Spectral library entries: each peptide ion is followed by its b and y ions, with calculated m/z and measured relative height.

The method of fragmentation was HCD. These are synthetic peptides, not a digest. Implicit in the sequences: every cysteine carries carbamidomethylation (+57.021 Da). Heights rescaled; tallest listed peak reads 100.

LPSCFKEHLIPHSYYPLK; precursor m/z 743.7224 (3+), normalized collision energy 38
147.113	73	y1
211.144	38	b2
260.197	21	y2
357.250	100	y3
454.237	25	y7(2+)
500.239	36	b8(2+)
502.764	11	y8(2+)
520.313	23	y4
556.781	26	b9(2+)
733.370	9	b6
770.408	43	y6
907.467	10	y7
999.472	38	b8
1004.520	85	y8
1112.556	39	b9
1225.640	7	b10

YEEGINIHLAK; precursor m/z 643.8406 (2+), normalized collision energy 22
147.113	10	y1
218.150	17	y2
293.113	81	b2
331.234	12	y3
422.156	26	b3
468.293	21	y4
479.177	9	b4
497.788	44	y9(2+)
562.309	22	y10(2+)
570.788	4	b10(2+)
581.377	8	y5
592.261	13	b5
695.420	44	y6
706.304	4	b6
808.504	13	y7
819.388	8	b7
865.525	52	y8
956.447	12	b8
994.568	100	y9
1069.531	18	b9
1123.611	8	y10
1140.568	14	b10

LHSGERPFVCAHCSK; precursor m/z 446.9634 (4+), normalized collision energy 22
251.150	22	b2
266.121	1	y4(2+)
338.182	1	b3
340.677	3	b6(2+)
381.655	1	y6(2+)
394.175	3	y3
464.559	2	b12(3+)
483.224	5	y12(3+)
512.234	100	y13(3+)
517.903	1	b13(3+)
531.234	3	y4
546.914	3	b14(3+)
553.250	9	y9(2+)
557.921	23	y14(3+)
592.287	2	b10(2+)
602.271	2	y5
696.336	1	b12(2+)
724.332	1	y12(2+)
762.302	1	y6

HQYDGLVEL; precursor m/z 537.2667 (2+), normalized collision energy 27
132.102	22	y1
261.145	19	y2
266.125	7	b2
301.122	1	b5(2+)
357.664	5	b6(2+)
360.213	4	y3
407.198	7	b7(2+)
429.188	2	b3
471.719	1	b8(2+)
544.215	4	b4
601.237	13	b5
714.321	100	b6
813.389	99	b7
942.432	38	b8

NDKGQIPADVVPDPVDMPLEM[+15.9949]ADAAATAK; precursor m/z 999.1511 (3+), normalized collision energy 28
147.113	5	y1
218.150	14	y2
230.077	3	b2
319.198	12	y3
390.235	9	y4
415.194	5	b4
461.272	6	y5
470.230	25	b9(2+)
519.764	19	b10(2+)
532.309	13	y6
543.252	15	b5
569.299	4	b11(2+)
602.798	80	y12(2+)
647.336	7	y7
656.336	92	b6
668.318	17	y13(2+)
718.373	9	y8
723.865	7	b14(2+)
823.892	59	y16(2+)
830.912	9	b16(2+)
865.408	17	y9
896.433	7	b17(2+)
929.932	100	y18(2+)
939.453	25	b9
979.466	13	y19(2+)
994.451	24	y10
1038.521	38	b10
1107.535	12	y11
1137.590	83	b11
1170.558	9	y23(2+)
1204.588	85	y12
1335.628	24	y13
1349.670	25	b13
1450.655	29	y14
1646.776	13	y16
1791.858	7	b17
1858.856	16	y18

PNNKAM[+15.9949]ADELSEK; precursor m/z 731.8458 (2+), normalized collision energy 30
147.113	46	y1
212.103	64	b2
276.155	31	y2
326.146	63	b3
363.187	60	y3
454.241	43	b4
476.271	16	y4
525.278	15	b5
605.314	44	y5
626.298	46	y11(2+)
658.793	11	b12(2+)
683.319	67	y12(2+)
720.341	31	y6
791.378	16	y7
858.377	26	b8
938.414	40	y8
1009.451	100	y9
1100.504	13	b10
1137.546	26	y10
1251.589	31	y11
1365.631	10	y12

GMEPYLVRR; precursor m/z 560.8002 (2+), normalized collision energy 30
175.119	29	y1
189.069	20	b2
318.112	3	b3
331.220	1	y2
402.248	100	y6(2+)
430.288	3	y3
466.769	10	y7(2+)
532.289	23	y8(2+)
543.373	4	y4
706.436	4	y5
803.489	16	y6
946.482	7	b8

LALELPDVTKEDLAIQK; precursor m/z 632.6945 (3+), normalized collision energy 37
147.113	17	y1
185.128	100	b2
230.150	6	y4(2+)
275.171	26	y2
298.213	11	b3
388.255	13	y3
427.255	9	b4
459.293	11	y4
472.774	3	y8(2+)
523.298	7	y9(2+)
572.377	15	y5
572.832	8	y10(2+)
630.346	9	y11(2+)
662.853	1	b12(2+)
678.872	51	y12(2+)
687.404	9	y6
719.395	1	b13(2+)
735.414	11	y13(2+)
799.935	2	y14(2+)
816.446	16	y7
944.541	14	y8
1045.589	19	y9
1144.657	5	y10
1259.684	5	y11
1324.699	2	b12
1356.737	16	y12
1469.821	1	y13

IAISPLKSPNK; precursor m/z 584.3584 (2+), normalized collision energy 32
147.113	27	y1
185.128	100	b2
261.156	6	y2
298.213	23	b3
358.208	20	y3
385.245	13	b4
392.240	28	y7(2+)
435.756	25	y8(2+)
445.241	29	y4
492.298	5	y9(2+)
527.816	10	y10(2+)
573.336	10	y5
686.420	9	y6
783.472	48	y7
870.504	35	y8
983.588	11	y9

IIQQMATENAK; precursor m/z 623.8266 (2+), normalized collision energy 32
147.113	39	y1
218.150	13	y2
227.175	52	b2
332.193	31	y3
355.234	24	b3
461.235	31	y4
562.283	67	y5
633.320	100	y6
764.361	87	y7
892.419	81	y8
1020.478	63	y9
1133.562	14	y10

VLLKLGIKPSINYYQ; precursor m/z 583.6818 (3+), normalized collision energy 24
147.076	100	y1
213.160	20	b2
310.140	26	y2
326.244	10	b3
454.339	5	b4
473.203	2	y3
567.423	10	b5
581.900	2	b11(2+)
624.444	5	b6
638.921	44	b12(2+)
720.453	82	b13(2+)
737.528	29	b7
768.943	4	y13(2+)
801.984	61	b14(2+)
825.485	1	y14(2+)
865.623	4	b8
884.415	3	y7

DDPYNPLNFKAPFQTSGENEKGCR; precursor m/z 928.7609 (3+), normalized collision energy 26
175.119	2	y1
231.061	2	b2
328.114	15	b3
392.171	4	y3
475.211	2	y8(2+)
491.177	10	b4
518.727	3	y9(2+)
520.266	4	y4
569.251	4	y10(2+)
605.220	18	b5
633.281	2	y11(2+)
649.309	2	y5
702.273	2	b6
706.815	1	y12(2+)
755.341	19	y13(2+)
760.364	1	b13(2+)
763.352	4	y6
790.860	14	y14(2+)
815.357	2	b7
854.907	10	y15(2+)
892.394	2	y7
949.416	7	y8
985.463	14	y17(2+)
1036.448	5	y9
1042.005	7	y18(2+)
1076.468	2	b9
1090.531	100	y19(2+)
1137.495	7	y10
1147.553	19	y20(2+)
1229.084	5	y21(2+)
1265.554	1	y11
1275.600	3	b11
1277.611	2	y22(2+)
1509.675	2	y13

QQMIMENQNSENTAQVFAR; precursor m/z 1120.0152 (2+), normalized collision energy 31
175.119	37	y1
246.156	36	y2
257.124	84	b2
388.165	77	b3
393.224	100	y3
492.293	51	y4
501.249	26	b4
620.352	46	y5
632.289	4	b5
691.389	40	y6
761.332	4	b6
792.436	29	y7
875.375	3	b7
906.479	54	y8
1035.522	28	y9
1122.554	53	y10
1236.597	59	y11
1364.655	31	y12
1478.698	56	y13
1607.741	42	y14
1738.781	35	y15
1851.865	4	y16
1982.906	3	y17

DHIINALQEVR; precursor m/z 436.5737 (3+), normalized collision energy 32
175.119	21	y1
240.134	1	b4(2+)
253.093	34	b2
266.148	1	y4(2+)
274.187	34	y2
297.156	3	b5(2+)
322.690	1	y5(2+)
332.674	2	b6(2+)
366.177	37	b3
403.230	27	y3
479.261	16	b4
531.289	100	y4
593.304	30	b5
644.373	11	y5
664.341	61	b6
715.410	3	y6
777.425	3	b7